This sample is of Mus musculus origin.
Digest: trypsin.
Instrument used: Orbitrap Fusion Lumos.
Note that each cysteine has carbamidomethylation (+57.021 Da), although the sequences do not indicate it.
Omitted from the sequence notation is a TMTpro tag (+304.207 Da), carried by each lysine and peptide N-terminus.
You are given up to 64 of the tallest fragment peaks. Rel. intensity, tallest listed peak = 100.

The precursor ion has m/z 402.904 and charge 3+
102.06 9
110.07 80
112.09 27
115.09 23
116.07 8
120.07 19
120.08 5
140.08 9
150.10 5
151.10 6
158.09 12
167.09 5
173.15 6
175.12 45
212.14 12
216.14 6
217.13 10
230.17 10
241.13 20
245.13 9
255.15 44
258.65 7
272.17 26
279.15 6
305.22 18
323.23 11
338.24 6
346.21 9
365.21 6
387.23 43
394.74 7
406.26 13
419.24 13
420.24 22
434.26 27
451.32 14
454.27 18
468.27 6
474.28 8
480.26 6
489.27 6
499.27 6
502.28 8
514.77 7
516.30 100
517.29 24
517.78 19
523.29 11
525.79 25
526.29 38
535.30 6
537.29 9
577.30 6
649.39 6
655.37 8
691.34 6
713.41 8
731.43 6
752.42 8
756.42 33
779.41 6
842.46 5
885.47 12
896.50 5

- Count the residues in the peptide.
  Its length is 7 residues.

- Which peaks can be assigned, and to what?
  y1+ (175.12), y2+ (272.17), y3+ (419.24), y4+ (516.30), y4++ (258.65), y6++ (387.23), b1+ (434.26), b3++ (346.21), b4++ (394.74), b5++ (468.27), y1-NH3+ (158.09), y2-NH3+ (255.15), y4-NH3+ (499.27), y5-NH3+ (655.37), y6-NH3+ (756.42), a1+ (406.26), internal PF-CO (217.13), internal PF (245.13), internal TRPF (502.28), immonium E (102.06), immonium R-NH3 (112.09), immonium F (120.08), tag ion (305.22)

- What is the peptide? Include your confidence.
  ETRPFPR
Est. probability: 0.99